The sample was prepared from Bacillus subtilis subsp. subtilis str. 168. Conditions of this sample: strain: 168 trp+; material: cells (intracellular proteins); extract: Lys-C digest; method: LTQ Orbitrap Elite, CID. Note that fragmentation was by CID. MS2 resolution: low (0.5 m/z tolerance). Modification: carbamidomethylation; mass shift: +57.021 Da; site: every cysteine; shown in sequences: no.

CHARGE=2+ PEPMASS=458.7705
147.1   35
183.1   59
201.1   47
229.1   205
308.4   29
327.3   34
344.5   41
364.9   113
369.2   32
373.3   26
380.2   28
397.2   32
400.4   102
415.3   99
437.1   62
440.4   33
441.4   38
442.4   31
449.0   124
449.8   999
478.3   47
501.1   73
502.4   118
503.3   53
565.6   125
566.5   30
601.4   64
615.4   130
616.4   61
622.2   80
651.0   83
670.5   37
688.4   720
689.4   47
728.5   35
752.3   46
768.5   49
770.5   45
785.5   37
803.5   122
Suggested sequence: LDSVELIK [0.99]
Elemental formula: C41H73N9O14
Calculated monoisotopic mass: 915.5277 Da
Explained intensity: 64%
From protein: General stress protein Ctc (ctc, P14194)
Protein positions: 42-49
Termini: one end was not made by the enzyme
Order not shown by the fragments: none
Labelled peaks: precursor-H2O++ at 449.8, y6+ at 688.4, b2+ at 229.1, y7+ at 803.5, y4+ at 502.4, b4+ at 415.3, y5+ at 601.4, y4+ 13C at 503.3, y6+ 13C at 689.4, a2+ at 201.1, b7+ at 770.5, y7-H2O+ at 785.5, y6-H2O+ at 670.5, y1+ at 147.1, b4-H2O+ at 397.2, y3+ at 373.3